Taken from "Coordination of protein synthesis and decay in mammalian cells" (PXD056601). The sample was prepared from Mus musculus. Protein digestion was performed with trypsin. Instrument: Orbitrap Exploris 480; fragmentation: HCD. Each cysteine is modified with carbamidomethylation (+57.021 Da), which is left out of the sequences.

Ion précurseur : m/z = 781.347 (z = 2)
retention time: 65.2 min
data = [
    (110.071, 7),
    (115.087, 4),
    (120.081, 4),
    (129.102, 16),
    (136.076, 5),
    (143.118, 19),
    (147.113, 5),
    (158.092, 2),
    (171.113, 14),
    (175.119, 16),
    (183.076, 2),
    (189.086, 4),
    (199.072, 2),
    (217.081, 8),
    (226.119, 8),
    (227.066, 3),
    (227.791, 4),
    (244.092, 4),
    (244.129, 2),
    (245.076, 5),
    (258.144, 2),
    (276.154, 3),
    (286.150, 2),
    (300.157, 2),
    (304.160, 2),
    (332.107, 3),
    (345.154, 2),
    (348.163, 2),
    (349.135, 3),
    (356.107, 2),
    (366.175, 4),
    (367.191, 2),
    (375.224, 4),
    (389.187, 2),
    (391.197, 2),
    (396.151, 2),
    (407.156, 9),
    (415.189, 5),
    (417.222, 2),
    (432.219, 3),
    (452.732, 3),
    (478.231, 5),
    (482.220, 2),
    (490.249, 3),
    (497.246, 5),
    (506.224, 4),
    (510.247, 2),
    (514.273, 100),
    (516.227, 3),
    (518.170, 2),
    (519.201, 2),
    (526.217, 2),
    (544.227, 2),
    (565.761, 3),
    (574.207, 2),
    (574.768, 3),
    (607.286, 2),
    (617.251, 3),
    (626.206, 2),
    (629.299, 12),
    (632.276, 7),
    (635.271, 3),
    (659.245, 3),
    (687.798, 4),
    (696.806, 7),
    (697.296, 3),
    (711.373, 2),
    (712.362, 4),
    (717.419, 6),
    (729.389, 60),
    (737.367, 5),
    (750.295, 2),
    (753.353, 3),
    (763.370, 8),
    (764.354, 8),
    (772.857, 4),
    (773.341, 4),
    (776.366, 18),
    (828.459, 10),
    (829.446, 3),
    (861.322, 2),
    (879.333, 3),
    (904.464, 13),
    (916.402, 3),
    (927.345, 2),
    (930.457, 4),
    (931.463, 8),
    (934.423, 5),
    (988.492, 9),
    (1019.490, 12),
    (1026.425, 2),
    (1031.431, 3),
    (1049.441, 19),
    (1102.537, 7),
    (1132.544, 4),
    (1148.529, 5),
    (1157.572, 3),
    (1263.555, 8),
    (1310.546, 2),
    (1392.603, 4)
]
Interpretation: SEDQNCVPSLQER - 99%
Modified residues: only the fixed ones | Molecular formula: C61H100N20O26S | Theoretical neutral mass: 1560.6838 Da | Share of listed intensity explained: 22% | Bonds covered: 9 of 12 | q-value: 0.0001 | From protein: Protein PRRC2B (Prrc2b, Q7TPM1) | Position in protein: 738-750 | Organism: Mus musculus | Order not shown by the fragments: S1-E2, P8-L10
Peak labels:
ion	m/z
y1-NH3	158.092
y1	175.119
a2	189.086
b2-H2O	199.072
b2	217.081
y2-H2O	286.150
y2	304.160
b3	332.107
y3-NH3	415.189
y3	432.219
b5	574.207
y10-NH3++	607.286
y6-H2O	711.373
y6-NH3	712.362
y6	729.389
y7	828.459
y8	988.492
y9	1102.537